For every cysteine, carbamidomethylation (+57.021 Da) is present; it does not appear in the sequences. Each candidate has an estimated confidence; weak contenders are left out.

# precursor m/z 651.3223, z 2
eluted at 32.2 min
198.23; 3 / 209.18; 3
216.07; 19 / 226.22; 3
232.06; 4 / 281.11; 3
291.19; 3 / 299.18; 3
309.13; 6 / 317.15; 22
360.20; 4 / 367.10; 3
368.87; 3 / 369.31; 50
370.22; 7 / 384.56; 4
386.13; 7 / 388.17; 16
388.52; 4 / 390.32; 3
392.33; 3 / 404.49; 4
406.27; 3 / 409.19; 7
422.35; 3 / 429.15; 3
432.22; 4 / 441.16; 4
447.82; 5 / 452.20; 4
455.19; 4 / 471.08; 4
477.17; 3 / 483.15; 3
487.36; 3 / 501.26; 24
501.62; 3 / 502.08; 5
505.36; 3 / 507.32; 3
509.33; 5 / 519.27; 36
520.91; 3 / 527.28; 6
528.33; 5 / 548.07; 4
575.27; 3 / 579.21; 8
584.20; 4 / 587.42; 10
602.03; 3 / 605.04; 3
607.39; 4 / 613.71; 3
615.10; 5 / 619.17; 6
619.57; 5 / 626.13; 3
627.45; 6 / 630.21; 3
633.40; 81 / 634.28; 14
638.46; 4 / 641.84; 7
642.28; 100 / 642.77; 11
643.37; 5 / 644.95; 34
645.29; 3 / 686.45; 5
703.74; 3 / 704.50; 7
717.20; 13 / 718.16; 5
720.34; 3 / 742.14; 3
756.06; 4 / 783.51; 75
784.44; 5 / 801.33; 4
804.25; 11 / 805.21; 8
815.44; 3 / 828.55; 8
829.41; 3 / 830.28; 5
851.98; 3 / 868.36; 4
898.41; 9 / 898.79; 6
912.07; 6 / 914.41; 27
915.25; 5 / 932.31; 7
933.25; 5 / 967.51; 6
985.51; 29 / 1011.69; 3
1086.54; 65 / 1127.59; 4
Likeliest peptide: SQTSDPNAIAAAR - 0.99
Modifications: none | Calculated monoisotopic mass: 1300.6371 Da | Precursor error: -5.4 ppm | Precursor neutral mass: 1300.630 Da | Residues whose order the peaks leave open: S1-Q2, N7-A8
Identified fragments: y4 (388.17), y5 (501.26), y7 (686.45), y8 (783.51), y9 (898.41), y10 (985.51), y11 (1086.54), b2 (216.07), b5 (519.27), b8 (801.33), b9 (914.41), b12 (1127.59), b4-H2O (386.13), b3 or y3 (317.15), p-H2O^2 (642.28), y8 isotope (784.44), b9 isotope (915.25)

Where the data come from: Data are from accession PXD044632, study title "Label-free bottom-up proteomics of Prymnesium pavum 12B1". Organism: Prymnesium parvum. Enzyme: trypsin. Instrument: Orbitrap Fusion; fragmentation: CID. Expect fragment mass errors of up to 0.5 m/z.